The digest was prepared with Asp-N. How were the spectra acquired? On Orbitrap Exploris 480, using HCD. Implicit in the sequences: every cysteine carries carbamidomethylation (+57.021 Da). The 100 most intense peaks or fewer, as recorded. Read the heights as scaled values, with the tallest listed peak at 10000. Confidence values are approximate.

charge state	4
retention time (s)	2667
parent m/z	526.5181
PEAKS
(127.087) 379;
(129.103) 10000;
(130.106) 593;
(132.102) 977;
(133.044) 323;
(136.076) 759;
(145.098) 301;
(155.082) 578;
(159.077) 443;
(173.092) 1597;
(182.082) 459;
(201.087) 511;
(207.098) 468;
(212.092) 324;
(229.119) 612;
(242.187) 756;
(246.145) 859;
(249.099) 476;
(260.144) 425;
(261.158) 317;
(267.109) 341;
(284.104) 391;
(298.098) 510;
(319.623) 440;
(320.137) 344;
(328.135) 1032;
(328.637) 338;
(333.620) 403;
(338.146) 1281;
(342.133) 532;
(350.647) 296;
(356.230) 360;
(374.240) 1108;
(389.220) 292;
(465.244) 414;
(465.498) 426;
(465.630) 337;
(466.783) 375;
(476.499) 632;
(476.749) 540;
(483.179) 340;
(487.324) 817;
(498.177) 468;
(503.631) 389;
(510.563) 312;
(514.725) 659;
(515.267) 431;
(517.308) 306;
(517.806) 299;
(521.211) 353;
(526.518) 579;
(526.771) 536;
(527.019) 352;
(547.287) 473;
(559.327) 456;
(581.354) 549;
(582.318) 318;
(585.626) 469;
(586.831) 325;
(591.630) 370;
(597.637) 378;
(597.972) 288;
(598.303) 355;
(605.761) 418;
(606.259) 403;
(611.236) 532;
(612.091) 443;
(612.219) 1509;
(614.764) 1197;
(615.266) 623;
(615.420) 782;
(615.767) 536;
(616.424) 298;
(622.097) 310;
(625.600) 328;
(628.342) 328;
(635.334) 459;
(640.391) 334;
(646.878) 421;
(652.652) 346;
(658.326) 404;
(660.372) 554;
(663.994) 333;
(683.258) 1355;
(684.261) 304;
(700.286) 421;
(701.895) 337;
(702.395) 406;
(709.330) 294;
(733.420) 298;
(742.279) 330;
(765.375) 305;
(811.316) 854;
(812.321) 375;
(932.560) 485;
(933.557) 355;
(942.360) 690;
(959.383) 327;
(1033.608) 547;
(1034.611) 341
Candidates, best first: {"AEHCNAQMKTGPYKIKNL": "99%"}
Formula: C90H147N27O27S2
Error: +1.5 ppm
Backbone bonds with an ion: 15 of 17
Observed mass: 2102.043 Da
Cleavage: one end was not made by the enzyme
Identified fragments: y1 = 132.102, immonium C(cam) = 133.044, immonium Y = 136.076, a2 = 173.092, b2 = 201.087, y2-NH3 = 229.119, y2 = 246.145, b5-NH3^2 = 298.098, b3-H2O = 320.137, b6-NH3^2 = 333.620, b3 = 338.146, b6^2 = 342.133, y3-H2O = 356.230, y3 = 374.240, internal PYK = 389.220, y8^2 = 466.783, y16^4 = 476.499, y16^4+i = 476.749, internal HCNA = 483.179, y4 = 487.324, b4 = 498.177, y9^2 = 517.308, y9^2+i = 517.806, parent^4 = 526.518, parent^4+i = 526.771, parent^4+2i = 527.019, y10^2 = 581.354, b11-H2O^2 = 605.761, b11-H2O^2+i = 606.259, b5 = 612.219, b11^2 = 614.764, b11^2+i = 615.266, y5 = 615.420, b11^2+2i = 615.767, y5+i = 616.424, y11^2 = 646.878, b6 = 683.258, b6+i = 684.261, y12-H2O^2 = 701.895, y12-NH3^2 = 702.395, b7 = 811.316, b7+i = 812.321, y8 = 932.560, y8+i = 933.557, b8 = 942.360, y9 = 1033.608, y9+i = 1034.611